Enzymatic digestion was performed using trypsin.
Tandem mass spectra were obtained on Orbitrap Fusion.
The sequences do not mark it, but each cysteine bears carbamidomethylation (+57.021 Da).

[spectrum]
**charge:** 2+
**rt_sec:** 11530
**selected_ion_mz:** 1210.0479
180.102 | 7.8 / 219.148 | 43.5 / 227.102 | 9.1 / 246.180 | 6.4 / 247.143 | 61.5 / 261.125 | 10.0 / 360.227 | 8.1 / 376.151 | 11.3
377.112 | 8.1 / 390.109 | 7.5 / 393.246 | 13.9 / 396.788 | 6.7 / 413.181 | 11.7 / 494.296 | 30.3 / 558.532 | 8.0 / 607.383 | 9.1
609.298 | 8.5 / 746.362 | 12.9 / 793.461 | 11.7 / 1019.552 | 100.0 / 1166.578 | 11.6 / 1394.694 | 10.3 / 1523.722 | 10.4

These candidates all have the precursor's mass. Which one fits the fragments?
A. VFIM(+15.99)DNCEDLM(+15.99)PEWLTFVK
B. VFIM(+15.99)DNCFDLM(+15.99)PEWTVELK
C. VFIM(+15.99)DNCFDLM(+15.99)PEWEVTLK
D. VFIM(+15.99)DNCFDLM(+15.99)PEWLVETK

A fits best. Matched b and y ions: 11 for A, 3 for B, 3 for C and 3 for D.

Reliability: confident, 99%
Ion assignments:
246.180	y2
393.246	y3
494.296	y4
607.383	y5
793.461	y6
1019.552	y8
1166.578	y9
1394.694	y11
1523.722	y12
247.143	b2
360.227	b3
219.148	a2
227.102	int PE
261.125	int IM(+15.99)
376.151	int IM(+15.99)D
377.112	int M(+15.99)DN
390.109	int DNC
413.181	int PEW